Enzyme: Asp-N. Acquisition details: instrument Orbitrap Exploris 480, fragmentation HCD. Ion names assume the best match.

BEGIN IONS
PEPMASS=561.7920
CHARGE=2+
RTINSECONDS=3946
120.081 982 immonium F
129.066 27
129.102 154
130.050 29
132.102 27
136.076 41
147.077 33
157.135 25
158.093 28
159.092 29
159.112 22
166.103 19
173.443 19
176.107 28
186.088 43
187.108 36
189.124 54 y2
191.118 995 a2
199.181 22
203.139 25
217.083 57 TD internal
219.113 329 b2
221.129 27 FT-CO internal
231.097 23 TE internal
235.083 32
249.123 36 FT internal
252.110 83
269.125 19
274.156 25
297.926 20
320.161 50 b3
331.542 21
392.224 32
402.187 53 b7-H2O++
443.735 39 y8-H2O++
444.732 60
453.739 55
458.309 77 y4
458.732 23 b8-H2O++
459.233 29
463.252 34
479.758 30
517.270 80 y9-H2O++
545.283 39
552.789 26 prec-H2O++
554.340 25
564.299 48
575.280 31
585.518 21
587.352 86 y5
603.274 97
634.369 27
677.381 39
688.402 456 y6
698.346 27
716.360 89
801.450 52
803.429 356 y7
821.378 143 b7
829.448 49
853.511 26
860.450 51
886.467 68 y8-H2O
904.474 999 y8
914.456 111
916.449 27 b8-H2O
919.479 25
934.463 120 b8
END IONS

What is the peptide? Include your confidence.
{"AFTDTERLIG": "confident"}

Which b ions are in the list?
b2, b3, b7 and b8.